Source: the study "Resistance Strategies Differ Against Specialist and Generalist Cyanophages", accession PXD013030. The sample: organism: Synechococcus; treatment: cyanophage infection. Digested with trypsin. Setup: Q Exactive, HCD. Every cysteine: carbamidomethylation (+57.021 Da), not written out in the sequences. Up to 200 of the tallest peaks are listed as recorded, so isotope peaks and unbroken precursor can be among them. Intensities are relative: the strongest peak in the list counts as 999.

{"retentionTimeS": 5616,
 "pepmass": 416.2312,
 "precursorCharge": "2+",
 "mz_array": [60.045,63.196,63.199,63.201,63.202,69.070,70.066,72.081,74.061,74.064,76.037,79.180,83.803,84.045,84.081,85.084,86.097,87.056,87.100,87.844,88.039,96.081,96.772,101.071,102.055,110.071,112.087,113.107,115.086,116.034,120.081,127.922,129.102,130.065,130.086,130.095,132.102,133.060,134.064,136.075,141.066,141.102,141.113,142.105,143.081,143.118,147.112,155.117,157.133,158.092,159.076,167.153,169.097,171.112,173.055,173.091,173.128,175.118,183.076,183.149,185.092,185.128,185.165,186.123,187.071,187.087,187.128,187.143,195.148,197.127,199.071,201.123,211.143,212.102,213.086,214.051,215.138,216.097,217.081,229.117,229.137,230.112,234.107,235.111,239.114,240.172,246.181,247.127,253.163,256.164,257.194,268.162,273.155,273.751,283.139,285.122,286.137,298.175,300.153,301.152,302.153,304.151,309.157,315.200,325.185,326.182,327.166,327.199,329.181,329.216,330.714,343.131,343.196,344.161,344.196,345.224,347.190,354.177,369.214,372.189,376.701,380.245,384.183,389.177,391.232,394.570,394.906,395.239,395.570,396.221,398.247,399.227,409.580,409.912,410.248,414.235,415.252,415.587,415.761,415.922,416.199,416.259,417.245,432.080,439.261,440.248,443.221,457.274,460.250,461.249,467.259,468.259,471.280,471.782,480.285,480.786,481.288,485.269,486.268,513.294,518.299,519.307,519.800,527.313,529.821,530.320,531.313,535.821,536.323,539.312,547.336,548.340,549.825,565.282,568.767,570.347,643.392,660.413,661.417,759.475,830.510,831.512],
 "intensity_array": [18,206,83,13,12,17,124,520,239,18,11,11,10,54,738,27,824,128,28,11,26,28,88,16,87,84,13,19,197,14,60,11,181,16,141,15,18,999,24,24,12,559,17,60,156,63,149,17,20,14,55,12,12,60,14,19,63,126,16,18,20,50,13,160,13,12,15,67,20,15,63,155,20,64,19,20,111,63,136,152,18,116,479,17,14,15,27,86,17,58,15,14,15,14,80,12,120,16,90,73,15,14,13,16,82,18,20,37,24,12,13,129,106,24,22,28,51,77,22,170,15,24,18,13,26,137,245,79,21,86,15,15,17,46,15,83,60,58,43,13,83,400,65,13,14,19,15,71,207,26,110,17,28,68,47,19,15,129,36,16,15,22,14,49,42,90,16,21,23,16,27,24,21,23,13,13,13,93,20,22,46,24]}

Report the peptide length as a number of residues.
It contains 9 residues.

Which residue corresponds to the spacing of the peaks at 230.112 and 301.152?
Spacing 71.040 -> alanine (A), residue mass 71.037.

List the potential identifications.
AASAALITN
Probability correct: 99%

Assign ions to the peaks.
133.060 = y1, 86.097 = imm L/I, 234.107 = y2, 74.061 = imm T, 115.086 = a2, 372.189 = b5, 143.081 = b2, 217.081 = y2-NH3, 485.269 = b6, 87.056 = imm N, 230.112 = b3, 467.259 = b6-H2O, 343.196 = internal-SAAL, 283.139 = b4-H2O, 354.177 = b5-H2O, 301.152 = b4, 457.274 = a6, 212.102 = b3-H2O, 216.097 = y2-H2O, 256.164 = internal-AAL, 347.190 = y3, 486.268 = b6 iso1, 87.100 = imm L/I iso1, 134.064 = y1 iso1, 329.181 = y3-H2O, 344.196 = internal-SAAL iso1, 60.045 = imm S, 235.111 = y2 iso1, 468.259 = b6-H2O iso1, 531.313 = y5, 273.155 = a4, 302.153 = b4 iso1, 116.034 = y1-NH3